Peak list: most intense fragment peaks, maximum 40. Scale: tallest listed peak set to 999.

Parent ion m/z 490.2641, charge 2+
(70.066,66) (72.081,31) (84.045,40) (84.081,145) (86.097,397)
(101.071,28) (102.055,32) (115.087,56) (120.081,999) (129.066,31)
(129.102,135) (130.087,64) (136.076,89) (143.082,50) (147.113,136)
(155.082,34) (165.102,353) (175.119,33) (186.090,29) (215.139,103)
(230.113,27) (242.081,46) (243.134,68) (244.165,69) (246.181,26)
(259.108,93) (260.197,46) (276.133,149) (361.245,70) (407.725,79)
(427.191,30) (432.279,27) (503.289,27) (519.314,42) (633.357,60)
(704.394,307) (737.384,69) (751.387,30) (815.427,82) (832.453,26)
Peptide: FQANSATLK
P(correct): 0.99
Alternative assignments: none
Modified residues: none | Formula: C43H70N12O14 | Error: +0.2 ppm | Bonds covered: 8 of 8 | Source protein: Uncharacterized protein (PBR_0183, D8DZX6) | Residues: 64-72 | Organism: Segatella baroniae | Precursor neutral mass: 978.514 Da
Peak labels:
(70.066,66)[unknown] (72.081,31)[unknown] (84.045,40)[imm. Q-17] (84.081,145)[imm. K-17] (86.097,397)[imm. L/I]
(101.071,28)[imm. Q] (102.055,32)[unknown] (115.087,56)[unknown] (120.081,999)[imm. F] (129.066,31)[unknown]
(129.102,135)[y1-18] (130.087,64)[y1-17] (136.076,89)[unknown] (143.082,50)[unknown] (147.113,136)[y1]
(155.082,34)[unknown] (165.102,353)[unknown] (175.119,33)[unknown] (186.090,29)[unknown] (215.139,103)[int(TL)]
(230.113,27)[unknown] (242.081,46)[unknown] (243.134,68)[unknown] (244.165,69)[unknown] (246.181,26)[unknown]
(259.108,93)[b2-17] (260.197,46)[y2] (276.133,149)[b2] (361.245,70)[y3] (407.725,79)[y8-18^2]
(427.191,30)[unknown] (432.279,27)[y4] (503.289,27)[unknown] (519.314,42)[y5] (633.357,60)[y6]
(704.394,307)[y7] (737.384,69)[unknown] (751.387,30)[unknown] (815.427,82)[y8-17] (832.453,26)[y8]

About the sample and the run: This sample is of Segatella baroniae B14 origin. Sample details: strain: B14; material: cells; medium: M2-B. Protease for the digest: trypsin. Fragmentation was carried out by HCD, with Q Exactive HF as the instrument.